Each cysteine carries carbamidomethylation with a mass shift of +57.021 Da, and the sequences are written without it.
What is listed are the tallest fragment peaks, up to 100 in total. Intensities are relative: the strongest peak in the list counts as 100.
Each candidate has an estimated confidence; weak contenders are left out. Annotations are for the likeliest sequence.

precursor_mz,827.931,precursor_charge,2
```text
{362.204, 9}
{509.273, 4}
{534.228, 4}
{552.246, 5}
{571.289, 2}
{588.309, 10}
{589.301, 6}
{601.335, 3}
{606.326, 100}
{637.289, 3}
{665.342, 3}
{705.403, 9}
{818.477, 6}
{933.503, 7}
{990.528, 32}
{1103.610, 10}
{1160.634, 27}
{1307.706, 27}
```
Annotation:
362.204: y3
509.273: y4
552.246: b5
588.309: y5-18
589.301: y5-17
601.335: b6-64
606.326: y5
665.342: b6
705.403: y6
818.477: y7
933.503: y8
990.528: y9
1103.610: y10
1160.634: y11
1307.706: y12
Peptide call: SLM(ox)FGLGDLVPFTNK
Assignment confidence: confident
Mods: oxidation on M3
Formula: C76H119N17O22S
Intensity explained: 96%
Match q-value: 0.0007
Measured neutral mass: 1653.847 Da
Specificity: one end was not made by the enzyme
Order not fixed by the main ion series: S1-M3, T13-K15

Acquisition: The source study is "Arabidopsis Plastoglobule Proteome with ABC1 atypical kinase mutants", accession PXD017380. Species of origin: Arabidopsis thaliana. Sample conditions: strain: Col-0; time: 2.5 weeks growth; medium: soil, 16 hour photoperiod. Digest: trypsin. MS instrument: Q Exactive.